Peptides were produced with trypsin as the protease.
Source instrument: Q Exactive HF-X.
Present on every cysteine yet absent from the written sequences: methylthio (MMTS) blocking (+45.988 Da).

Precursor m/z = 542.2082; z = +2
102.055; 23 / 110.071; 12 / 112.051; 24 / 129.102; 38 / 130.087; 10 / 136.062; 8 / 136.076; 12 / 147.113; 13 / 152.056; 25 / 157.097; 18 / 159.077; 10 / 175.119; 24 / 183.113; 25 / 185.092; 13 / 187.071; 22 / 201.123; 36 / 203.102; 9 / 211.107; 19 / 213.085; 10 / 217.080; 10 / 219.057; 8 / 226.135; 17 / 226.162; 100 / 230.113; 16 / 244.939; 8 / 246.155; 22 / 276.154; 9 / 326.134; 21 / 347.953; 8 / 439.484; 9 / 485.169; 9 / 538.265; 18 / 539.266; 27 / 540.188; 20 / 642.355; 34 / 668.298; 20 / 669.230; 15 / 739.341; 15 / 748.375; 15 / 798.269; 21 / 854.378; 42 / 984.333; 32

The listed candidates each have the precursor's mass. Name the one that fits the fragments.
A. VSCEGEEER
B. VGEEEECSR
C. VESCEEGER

Answer: B

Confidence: near certain, 99%
Annotated peaks: {"102.06": "immonium E", "129.10": "a2", "157.10": "b2", "175.12": "y1", "540.19": "y4", "669.23": "y5", "798.27": "y6", "984.33": "y8"}